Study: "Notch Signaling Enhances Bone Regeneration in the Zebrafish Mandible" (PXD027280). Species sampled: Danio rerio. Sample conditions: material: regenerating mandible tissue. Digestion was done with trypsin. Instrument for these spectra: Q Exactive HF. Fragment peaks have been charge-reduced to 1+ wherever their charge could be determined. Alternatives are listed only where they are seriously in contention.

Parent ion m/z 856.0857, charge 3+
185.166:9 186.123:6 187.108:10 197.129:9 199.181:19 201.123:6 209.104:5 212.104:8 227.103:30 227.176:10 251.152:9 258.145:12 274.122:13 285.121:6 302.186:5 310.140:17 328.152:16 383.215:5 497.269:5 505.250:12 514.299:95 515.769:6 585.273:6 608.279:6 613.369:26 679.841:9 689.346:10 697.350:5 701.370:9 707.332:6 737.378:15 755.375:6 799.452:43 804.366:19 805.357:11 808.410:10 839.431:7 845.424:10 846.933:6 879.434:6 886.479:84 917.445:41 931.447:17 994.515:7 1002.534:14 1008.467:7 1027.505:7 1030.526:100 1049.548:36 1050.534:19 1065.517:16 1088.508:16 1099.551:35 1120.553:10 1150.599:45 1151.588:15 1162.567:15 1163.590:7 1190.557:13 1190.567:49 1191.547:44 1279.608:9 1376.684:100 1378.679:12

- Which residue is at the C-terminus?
  It is arginine (R).

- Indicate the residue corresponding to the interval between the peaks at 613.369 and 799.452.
  Observed 186.083, residue mass 186.079, matched to tryptophan (W).

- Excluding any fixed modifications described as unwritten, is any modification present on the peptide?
  Yep: carbamidomethylation on C10.

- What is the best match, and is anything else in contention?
  #1 GQYRPSDLLC(cam)PETYSWVPIER (99%)

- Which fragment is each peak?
  197.129 -> internal VP, 199.181 -> internal LL-CO, 227.103 -> internal PE, 227.176 -> internal LL, 274.122 -> internal LC(cam), 310.140 -> internal PET-H2O, 328.152 -> internal PET, 497.269 -> y4-NH3+, 505.250 -> b4+, 514.299 -> y4+, 515.769 -> b9++, 585.273 -> b5-NH3+, 613.369 -> y5+, 679.841 -> y11-H2O++, 689.346 -> b6+, 799.452 -> y6+, 804.366 -> b7+, 886.479 -> y7+, 917.445 -> b8+, 1002.534 -> a9+, 1030.526 -> b9+, 1049.548 -> y8+, 1150.599 -> y9+, 1162.567 -> a10+, 1190.567 -> b10+, 1279.608 -> y10+, 1376.684 -> y11+

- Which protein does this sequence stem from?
  Arginyl-tRNA--protein transferase 1 isoform X1 (ate1, A0AC58GZR9), residues 476 to 496.

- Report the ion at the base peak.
  m/z 1030.526 is b9+: the first 9 residues (GQYRPSDLL), charge 1+.